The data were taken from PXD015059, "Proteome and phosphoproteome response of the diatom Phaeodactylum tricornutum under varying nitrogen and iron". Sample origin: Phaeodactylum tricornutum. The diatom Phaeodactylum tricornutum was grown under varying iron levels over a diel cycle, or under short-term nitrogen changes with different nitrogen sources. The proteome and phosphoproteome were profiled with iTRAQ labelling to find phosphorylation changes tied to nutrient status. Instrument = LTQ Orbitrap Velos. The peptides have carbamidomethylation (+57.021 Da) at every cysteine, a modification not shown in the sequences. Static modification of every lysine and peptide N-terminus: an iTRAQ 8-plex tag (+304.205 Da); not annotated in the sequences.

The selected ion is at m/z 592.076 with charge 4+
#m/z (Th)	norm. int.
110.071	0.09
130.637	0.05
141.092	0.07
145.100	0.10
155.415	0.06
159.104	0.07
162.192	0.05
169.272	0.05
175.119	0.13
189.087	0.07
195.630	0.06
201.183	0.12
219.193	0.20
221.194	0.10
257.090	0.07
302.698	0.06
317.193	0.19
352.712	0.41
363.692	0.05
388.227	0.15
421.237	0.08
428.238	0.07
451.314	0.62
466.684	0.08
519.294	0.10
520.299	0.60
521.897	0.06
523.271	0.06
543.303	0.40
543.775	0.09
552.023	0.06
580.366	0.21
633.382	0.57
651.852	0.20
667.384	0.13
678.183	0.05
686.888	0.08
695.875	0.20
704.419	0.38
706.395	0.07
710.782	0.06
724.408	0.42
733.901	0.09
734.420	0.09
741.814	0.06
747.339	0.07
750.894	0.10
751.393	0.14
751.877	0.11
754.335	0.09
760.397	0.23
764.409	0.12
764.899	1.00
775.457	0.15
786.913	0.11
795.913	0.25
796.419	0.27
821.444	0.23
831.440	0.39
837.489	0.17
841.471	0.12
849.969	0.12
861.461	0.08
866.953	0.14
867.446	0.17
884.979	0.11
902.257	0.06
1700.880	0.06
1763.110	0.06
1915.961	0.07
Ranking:
1. GSALAAAEGRNPEIGSEK, high
PTMs: only the fixed ones
Calculated mass: 2364.2859 Da
Share of listed intensity explained: 57%
Cleavages seen: 11 of 17
Residues the ladder does not order: G1-A3, G9-N11, P12-E13, S16-E17
Ion assignments: {"y1": 451.314, "b3": 520.299, "b4": 633.382, "b11^2+": 651.852, "y3": 667.384, "y10^2+": 695.875, "b5": 704.419, "y4-H2O": 706.395, "y4": 724.408, "y11-H2O^2+": 751.393, "y11-NH3^2+": 751.877, "y11^2+": 760.397, "b13^2+": 764.899, "b6": 775.457, "y12-H2O^2+": 786.913, "y12^2+": 795.913, "y12^2+ 13C": 796.419, "b14^2+": 821.444, "y13^2+": 831.440, "y5": 837.489, "y14^2+": 866.953, "y14^2+ 13C": 867.446}